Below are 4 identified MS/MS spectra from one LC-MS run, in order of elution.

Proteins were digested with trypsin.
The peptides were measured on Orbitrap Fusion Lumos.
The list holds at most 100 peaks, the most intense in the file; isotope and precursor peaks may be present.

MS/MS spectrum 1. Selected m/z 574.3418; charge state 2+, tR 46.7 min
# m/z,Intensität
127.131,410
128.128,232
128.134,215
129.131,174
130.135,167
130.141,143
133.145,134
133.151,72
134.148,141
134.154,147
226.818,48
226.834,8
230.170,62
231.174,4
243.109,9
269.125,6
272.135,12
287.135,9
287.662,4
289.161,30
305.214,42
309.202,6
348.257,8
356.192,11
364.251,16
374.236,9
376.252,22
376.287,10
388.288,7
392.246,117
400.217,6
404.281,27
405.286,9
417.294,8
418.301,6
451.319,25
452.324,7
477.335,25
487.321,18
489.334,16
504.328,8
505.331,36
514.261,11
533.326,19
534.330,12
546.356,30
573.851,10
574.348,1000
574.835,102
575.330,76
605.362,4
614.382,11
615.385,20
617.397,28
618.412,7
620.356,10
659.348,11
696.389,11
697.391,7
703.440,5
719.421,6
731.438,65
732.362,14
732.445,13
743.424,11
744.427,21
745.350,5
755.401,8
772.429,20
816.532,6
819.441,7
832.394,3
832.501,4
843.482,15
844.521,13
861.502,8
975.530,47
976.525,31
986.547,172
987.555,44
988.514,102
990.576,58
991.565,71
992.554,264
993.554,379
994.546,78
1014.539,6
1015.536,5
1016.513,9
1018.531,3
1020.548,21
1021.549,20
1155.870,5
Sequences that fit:
#1 (+304.21)-ALGANIER (prob. 90%)
Modified residues: a TMTpro tag on the N-terminus
Elemental formula: C43[13C]7H87N13[15N]2O15
Explained intensity: 40%
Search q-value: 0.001
Residues whose order the peaks leave open: E7-R8
Annotation: 127.131 reporter, 128.128 reporter, 128.134 reporter, 129.131 reporter, 130.135 reporter, 130.141 reporter, 133.145 reporter, 133.151 reporter, 134.148 reporter, 134.154 reporter, 287.135 y2-17, 305.214 tag ion, 348.257 a1, 376.252 b1, 400.217 y3-17, 489.334 b2, 514.261 y4-17, 546.356 b3, 617.397 b4, 659.348 y6, 703.440 a5, 731.438 b5, 732.445 b5 13C, 755.401 y7-17, 772.429 y7, 816.532 a6, 844.521 b6

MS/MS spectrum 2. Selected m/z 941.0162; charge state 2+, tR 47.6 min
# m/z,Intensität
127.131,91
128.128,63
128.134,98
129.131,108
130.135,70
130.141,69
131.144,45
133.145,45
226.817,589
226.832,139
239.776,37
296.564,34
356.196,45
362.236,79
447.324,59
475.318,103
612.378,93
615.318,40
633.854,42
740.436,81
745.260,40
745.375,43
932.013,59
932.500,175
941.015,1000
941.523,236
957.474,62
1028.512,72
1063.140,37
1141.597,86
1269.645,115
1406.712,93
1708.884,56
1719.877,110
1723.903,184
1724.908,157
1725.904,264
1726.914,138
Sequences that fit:
#1 (+304.21)-GIHQLANVENQTPR (prob. 99%)
Modified residues: a TMTpro tag on the N-terminus
Elemental formula: C74[13C]7H134N24[15N]2O25
Explained intensity: 62%
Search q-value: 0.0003
Residues whose order the peaks leave open: N7-E9, N10-R14
Annotation: 127.131 reporter, 128.128 reporter, 128.134 reporter, 129.131 reporter, 130.135 reporter, 130.141 reporter, 131.144 reporter, 133.145 reporter, 356.196 y3-17, 362.236 b1, 447.324 a2, 475.318 b2, 612.378 b3, 615.318 y5, 633.854 b9(2+), 740.436 b4, 932.013 parent-18(2+), 932.500 parent-17(2+), 941.015 parent(2+), 941.523 parent(2+) 13C, 957.474 y8, 1028.512 y9, 1141.597 y10, 1269.645 y11, 1406.712 y12

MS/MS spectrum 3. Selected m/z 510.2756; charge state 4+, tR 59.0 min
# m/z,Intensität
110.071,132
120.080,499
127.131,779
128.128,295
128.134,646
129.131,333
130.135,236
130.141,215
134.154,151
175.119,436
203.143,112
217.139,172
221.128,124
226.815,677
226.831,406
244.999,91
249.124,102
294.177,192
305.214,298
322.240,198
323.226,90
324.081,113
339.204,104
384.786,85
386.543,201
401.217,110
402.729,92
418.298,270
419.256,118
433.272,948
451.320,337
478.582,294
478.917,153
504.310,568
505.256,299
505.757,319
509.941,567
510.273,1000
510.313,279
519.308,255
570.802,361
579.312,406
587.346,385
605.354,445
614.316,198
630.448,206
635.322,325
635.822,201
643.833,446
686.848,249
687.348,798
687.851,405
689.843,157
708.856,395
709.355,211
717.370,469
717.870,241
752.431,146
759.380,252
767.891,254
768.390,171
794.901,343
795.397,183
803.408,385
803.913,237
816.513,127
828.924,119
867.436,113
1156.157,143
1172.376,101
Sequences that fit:
#1 (+304.21)-QATFEEMIARRPER (prob. 99%)
Modified residues: a TMTpro tag on the N-terminus
Elemental formula: C81[13C]7H145N25[15N]2O26S
Explained intensity: 64%
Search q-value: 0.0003
Residues whose order the peaks leave open: E6-R11, P12-E13
Annotation: 120.080 immonium F, 127.131 reporter, 128.128 reporter, 128.134 reporter, 129.131 reporter, 130.135 reporter, 130.141 reporter, 134.154 reporter, 175.119 y1, 221.128 TF-28 internal, 249.124 TF internal, 305.214 tag ion, 386.543 y9(3+), 401.217 y3, 433.272 b1, 478.582 y11(3+), 478.917 y11(3+) 13C, 504.310 b2, 510.273 parent(4+), 570.802 y9-17(2+), 579.312 y9(2+), 587.346 b3-18, 605.354 b3, 635.322 y10-17(2+), 635.822 y10-17(2+) 13C, 643.833 y10(2+), 708.856 y11-17(2+), 709.355 y11-17(2+) 13C, 717.370 y11(2+), 717.870 y11(2+) 13C, 752.431 b4, 759.380 y12-17(2+), 767.891 y12(2+), 768.390 y12(2+) 13C, 794.901 y13-17(2+), 795.397 y13-17(2+) 13C, 803.408 y13(2+), 803.913 y13(2+) 13C

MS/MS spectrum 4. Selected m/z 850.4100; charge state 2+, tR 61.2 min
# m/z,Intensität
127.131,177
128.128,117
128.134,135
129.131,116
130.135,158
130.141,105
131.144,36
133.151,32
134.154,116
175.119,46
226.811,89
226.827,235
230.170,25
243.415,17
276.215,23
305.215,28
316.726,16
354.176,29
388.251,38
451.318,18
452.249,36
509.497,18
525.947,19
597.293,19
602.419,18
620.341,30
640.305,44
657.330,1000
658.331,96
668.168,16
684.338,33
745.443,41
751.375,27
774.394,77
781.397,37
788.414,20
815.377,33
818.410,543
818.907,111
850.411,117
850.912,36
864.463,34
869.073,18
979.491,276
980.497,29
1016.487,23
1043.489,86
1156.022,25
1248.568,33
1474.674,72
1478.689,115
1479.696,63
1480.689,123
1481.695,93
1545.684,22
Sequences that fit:
#1 (+304.21)-M(+15.99)MTMLDPANAER (prob. 90%)
Modified residues: a TMTpro tag on the N-terminus and oxidation on M1
Elemental formula: C63[13C]7H119N17[15N]2O23S3
Explained intensity: 75%
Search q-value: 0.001
Residues whose order the peaks leave open: M2-T3, L5-D6, P7-E11
Annotation: 127.131 reporter, 128.128 reporter, 128.134 reporter, 129.131 reporter, 130.135 reporter, 130.141 reporter, 131.144 reporter, 133.151 reporter, 134.154 reporter, 175.119 y1, 305.215 tag ion, 354.176 PANA internal, 452.249 b1, 620.341 b3-64, 640.305 y6-17, 657.330 y6, 658.331 y6 13C, 684.338 b3, 751.375 b4-64, 815.377 b4, 818.410 parent-64(2+), 818.907 parent-64(2+) 13C, 850.411 parent(2+), 850.912 parent(2+) 13C, 864.463 b5-64, 979.491 b6-64, 980.497 b6-64 13C, 1016.487 y9, 1043.489 b6, 1248.568 y11